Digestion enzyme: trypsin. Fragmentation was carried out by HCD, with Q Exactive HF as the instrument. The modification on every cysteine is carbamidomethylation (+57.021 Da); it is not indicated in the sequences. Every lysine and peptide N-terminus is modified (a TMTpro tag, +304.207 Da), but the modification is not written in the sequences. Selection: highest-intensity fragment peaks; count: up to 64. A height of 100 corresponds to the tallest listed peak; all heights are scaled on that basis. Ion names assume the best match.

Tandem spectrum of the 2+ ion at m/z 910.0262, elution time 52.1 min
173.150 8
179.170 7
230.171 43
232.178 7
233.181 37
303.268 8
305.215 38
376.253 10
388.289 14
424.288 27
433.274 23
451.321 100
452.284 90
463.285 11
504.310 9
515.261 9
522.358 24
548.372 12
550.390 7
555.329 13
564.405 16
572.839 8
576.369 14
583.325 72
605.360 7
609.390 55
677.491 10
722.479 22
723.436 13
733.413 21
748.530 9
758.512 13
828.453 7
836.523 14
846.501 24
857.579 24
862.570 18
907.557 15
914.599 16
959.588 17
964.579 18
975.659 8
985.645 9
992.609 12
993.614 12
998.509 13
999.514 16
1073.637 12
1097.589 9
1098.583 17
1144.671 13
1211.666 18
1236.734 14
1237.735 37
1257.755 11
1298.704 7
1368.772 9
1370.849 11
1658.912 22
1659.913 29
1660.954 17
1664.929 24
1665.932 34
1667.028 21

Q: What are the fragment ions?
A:
451.321	y1
522.358	y2
609.390	y3
722.479	y4
992.609	y7
1236.734	y9
452.284	b1
583.325	b2
998.509	b6
1097.589	b7
424.288	a1
555.329	a2
515.261	internal PFGNV
305.215	tag ion
993.614	y7 isotope
999.514	b6 isotope

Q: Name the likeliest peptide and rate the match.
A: FMPFGNVISAK
Certainty: high

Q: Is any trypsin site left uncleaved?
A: Zero missed sites.